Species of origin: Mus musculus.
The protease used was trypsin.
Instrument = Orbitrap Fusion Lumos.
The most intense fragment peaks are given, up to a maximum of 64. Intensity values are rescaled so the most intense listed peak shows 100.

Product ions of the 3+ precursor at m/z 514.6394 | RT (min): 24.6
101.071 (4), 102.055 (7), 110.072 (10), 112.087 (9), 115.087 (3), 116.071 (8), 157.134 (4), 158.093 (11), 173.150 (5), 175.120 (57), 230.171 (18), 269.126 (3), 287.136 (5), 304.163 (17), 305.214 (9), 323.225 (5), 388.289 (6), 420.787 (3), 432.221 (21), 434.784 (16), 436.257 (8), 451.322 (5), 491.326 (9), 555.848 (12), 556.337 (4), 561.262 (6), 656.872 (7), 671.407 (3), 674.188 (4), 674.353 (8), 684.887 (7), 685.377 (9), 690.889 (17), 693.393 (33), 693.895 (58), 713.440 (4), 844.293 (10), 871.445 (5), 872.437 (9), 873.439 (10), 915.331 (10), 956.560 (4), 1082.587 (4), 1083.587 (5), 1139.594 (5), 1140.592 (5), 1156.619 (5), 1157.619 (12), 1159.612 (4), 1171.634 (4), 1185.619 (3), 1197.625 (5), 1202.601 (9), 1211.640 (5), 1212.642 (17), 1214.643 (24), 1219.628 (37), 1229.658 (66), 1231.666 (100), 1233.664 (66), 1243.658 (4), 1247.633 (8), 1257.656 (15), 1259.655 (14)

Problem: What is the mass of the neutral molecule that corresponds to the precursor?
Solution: It comes to 1540.896 Da, via (m/z − 1.00728) × 3.

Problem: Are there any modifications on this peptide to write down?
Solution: Yes. On the peptide: a TMTpro tag on the N-terminus and a TMTpro tag on K2.

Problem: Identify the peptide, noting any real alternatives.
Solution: (+304.21)-MK(+304.21)LEQER
Probability correct: 99%

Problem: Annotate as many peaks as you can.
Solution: 175.120 = y1, 432.221 = y3, 304.163 = y2, 434.784 = b2 2+, 555.848 = b4 2+, 158.093 = y1-NH3, 305.214 = cleaved tag, 491.326 = b3 2+, 112.087 = Imm-R-NH3, 674.353 = y5, 436.257 = b1, 102.055 = Imm-E, 561.262 = y4, 287.136 = y2-NH3, 101.071 = Imm-Q

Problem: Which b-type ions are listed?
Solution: b1, b2, b3 and b4.